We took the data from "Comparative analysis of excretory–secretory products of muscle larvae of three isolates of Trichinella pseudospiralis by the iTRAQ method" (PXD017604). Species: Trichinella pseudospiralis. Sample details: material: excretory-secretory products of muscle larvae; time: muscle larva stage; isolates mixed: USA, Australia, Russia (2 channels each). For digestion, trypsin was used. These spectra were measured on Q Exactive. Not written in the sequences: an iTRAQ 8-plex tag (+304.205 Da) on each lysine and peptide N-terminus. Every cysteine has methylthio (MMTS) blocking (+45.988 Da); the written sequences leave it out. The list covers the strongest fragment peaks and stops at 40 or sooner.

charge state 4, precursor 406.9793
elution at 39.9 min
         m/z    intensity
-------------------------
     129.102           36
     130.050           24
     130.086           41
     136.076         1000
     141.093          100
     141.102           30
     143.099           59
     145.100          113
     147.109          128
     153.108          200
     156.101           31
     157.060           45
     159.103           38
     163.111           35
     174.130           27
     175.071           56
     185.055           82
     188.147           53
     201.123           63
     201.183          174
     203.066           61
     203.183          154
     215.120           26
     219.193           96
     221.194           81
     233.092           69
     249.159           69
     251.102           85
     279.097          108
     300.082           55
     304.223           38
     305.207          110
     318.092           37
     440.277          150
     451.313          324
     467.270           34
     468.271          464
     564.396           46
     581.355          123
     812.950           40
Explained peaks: 451.31 y1 +K, 564.40 y2 +L, 468.27 b1 +Y, 581.36 b2 +I, 440.28 a1, 812.95 p++, 175.07 internal-DS-CO, 185.06 internal-DS-H2O, 203.07 internal-DS, 251.10 internal-YD-CO, 279.10 internal-YD, 300.08 internal-DSD-H2O, 318.09 internal-DSD, 136.08 Y immonium
Peptide matches:
1. YIYDSDLK (fairly confident)
Mods: only the fixed ones | Formula: C61[13C]14H117N15[15N]2O22 | Theoretical neutral mass: 1623.8969 Da | Precursor neutral mass: 1623.888 Da